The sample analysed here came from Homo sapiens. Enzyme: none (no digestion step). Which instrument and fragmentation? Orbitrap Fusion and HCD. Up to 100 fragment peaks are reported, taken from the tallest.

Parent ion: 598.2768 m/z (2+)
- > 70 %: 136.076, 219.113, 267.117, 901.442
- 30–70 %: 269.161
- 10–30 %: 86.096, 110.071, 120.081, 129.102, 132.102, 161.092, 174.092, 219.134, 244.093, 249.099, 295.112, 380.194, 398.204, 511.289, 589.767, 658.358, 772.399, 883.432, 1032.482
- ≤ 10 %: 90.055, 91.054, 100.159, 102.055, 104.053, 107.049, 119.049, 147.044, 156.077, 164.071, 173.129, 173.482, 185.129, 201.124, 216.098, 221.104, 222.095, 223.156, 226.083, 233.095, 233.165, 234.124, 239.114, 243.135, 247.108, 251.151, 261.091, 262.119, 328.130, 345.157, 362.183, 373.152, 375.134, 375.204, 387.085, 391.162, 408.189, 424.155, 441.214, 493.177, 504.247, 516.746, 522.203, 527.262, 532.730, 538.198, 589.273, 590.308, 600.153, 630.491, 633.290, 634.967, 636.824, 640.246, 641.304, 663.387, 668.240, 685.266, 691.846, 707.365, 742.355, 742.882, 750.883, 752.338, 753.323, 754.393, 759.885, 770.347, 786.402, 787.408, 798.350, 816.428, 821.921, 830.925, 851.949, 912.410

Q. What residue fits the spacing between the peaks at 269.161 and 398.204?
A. The gap comes to 129.043. The residue that fits is glutamate (E), residue mass 129.043.

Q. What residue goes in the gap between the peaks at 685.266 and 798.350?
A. The observed gap, 113.084, agrees with the residue mass of leucine or isoleucine (L/I), 113.084.

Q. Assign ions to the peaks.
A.
132.102: y1 +L
269.161: y2 +H
398.204: y3 +E
511.289: y4 +I
658.358: y5 +F
772.399: y6 +N
901.442: y7 +E
1032.482: y8 +M
516.746: y8++
295.112: b2 +YM
424.155: b3 +E
538.198: b4 +N
685.266: b5 +F
798.350: b6 +I
532.730: b8++ +EH
251.151: y2-H2O
380.194: y3-H2O
754.393: y6-H2O
883.432: y7-H2O
668.240: b5-NH3
267.117: a2
589.273: prec-H2O++
589.767: prec-NH3++
216.098: EN-CO internal
226.083: EN-H2O internal
233.095: ME-CO internal
234.124: NF-CO internal
243.135: IE internal
244.093: EN internal
261.091: ME internal
262.119: NF internal
373.152: ENF-H2O internal
375.134: MEN internal
375.204: NFI internal
391.162: ENF internal
504.247: ENFI internal
522.203: MENF internal
527.262: FIEH internal
86.096: L/I immonium
102.055: E immonium
104.053: M immonium
110.071: H immonium
120.081: F immonium
136.076: Y immonium

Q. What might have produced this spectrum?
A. YMENFIEHL 99%

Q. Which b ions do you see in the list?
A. b2, b3, b4, b5, b6 and b8.

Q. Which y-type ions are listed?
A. y1, y2, y3, y4, y5, y6, y7 and y8.

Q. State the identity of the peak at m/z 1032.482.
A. m/z 1032.482 represents y8, namely the last 8 residues (MENFIEHL), charge 1+.